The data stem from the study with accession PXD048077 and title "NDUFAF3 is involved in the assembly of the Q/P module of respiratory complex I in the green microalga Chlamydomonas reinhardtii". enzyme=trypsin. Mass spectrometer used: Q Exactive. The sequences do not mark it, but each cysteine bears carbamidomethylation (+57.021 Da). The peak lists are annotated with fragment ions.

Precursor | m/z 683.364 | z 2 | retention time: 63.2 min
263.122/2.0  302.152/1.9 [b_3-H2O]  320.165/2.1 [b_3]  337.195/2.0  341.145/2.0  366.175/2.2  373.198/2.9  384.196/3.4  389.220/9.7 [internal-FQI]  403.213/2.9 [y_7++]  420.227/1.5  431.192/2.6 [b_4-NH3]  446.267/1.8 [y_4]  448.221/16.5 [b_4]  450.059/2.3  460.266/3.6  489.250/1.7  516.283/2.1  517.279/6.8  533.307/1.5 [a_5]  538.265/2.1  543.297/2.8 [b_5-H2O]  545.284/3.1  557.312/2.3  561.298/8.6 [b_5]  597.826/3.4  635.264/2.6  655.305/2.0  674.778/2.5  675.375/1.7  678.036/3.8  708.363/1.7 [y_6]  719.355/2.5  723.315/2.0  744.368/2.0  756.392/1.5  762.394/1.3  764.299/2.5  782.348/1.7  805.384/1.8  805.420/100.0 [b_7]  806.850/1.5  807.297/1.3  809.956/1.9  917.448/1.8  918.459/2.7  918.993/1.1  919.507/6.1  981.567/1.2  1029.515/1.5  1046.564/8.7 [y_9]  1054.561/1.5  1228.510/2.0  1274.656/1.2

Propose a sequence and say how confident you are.
TAFQIPFDATVR
Posterior probability: 99%

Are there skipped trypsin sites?
None present.

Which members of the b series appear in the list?
b3, b4, b5 and b7.